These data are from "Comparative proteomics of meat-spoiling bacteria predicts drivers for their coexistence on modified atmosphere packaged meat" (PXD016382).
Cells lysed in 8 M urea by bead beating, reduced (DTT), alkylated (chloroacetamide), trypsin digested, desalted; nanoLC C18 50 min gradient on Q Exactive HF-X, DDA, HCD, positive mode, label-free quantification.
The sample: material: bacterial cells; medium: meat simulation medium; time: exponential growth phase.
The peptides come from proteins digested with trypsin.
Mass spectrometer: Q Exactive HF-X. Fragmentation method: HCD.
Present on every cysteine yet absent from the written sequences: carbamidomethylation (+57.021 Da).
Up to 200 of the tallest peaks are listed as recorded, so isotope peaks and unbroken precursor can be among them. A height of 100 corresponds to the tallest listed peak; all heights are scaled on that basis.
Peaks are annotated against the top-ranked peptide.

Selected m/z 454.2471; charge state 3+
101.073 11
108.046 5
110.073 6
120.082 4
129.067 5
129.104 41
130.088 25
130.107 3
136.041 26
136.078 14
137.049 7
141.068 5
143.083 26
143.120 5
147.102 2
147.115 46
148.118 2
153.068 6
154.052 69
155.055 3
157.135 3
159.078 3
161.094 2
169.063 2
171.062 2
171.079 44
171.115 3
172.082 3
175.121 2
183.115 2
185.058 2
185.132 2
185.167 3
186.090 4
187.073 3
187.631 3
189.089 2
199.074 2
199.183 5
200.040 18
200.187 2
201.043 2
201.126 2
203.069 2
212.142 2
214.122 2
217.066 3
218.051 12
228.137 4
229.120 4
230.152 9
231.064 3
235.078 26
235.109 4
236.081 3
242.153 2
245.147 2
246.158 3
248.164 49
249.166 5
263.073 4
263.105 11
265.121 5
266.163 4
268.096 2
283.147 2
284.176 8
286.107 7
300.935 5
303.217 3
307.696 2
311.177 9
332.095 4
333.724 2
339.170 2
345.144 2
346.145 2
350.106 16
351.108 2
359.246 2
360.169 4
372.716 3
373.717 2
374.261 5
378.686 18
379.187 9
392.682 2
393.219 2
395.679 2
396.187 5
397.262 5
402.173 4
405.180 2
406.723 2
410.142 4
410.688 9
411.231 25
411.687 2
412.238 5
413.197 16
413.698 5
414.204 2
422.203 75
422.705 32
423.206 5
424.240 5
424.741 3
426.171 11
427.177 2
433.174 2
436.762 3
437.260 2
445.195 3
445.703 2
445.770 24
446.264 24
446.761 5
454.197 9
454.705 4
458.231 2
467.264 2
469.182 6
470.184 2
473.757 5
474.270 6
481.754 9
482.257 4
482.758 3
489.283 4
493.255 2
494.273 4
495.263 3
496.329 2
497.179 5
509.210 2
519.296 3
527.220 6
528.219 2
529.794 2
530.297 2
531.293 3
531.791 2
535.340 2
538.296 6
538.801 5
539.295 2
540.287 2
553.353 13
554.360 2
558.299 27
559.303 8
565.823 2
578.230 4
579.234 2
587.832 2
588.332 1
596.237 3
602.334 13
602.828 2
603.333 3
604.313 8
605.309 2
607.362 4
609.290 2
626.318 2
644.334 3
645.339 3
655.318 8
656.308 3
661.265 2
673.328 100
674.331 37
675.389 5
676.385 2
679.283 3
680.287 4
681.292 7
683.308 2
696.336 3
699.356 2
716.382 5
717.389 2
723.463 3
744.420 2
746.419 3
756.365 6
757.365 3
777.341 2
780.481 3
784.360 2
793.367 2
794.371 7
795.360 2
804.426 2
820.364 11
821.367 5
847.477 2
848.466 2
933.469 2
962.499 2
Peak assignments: y1 +K = 147.12; y2 +R = 303.22; y3++ +A = 187.63; y4 +D = 489.28; y4++ = 245.15; y5 +D = 604.31; y7 +SI = 804.43; y8 +E = 933.47; y9++ +K = 531.29; y10++ +L = 587.83; y11++ +D = 645.34; b2 +AD = 187.07; b6 = 644.33; y1-H2O = 129.10; y1-NH3 = 130.09; y8-H2O++ = 458.23; b2-H2O = 169.06; b4-NH3 = 411.23; b6-H2O = 626.32; a2 = 159.08; y1-H2O isotope = 130.11; y1 isotope = 148.12; b4-NH3 isotope = 412.24; y9++ isotope = 531.79; y10++ isotope = 588.33
Plausible peptides:
1. ADLKESIDDARK [fairly confident, 90%]
Monoisotopic mass: 1359.6994 Da; Bonds covered: 11 of 11; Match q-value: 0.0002; Protein match: CAP-Gly protein (RAK27_13375, A0AAW9K871); Taxon: Carnobacterium maltaromaticum; Measured neutral mass: 1359.719 Da; Order not fixed by the main ion series: none
Probably mixed in: SM(ox)DFYTK (2+), giving b2 = 235.08; y2 = 248.16; b3 = 350.11; b4 = 497.18; y4 = 558.30; y5 = 673.33; y6 = 820.36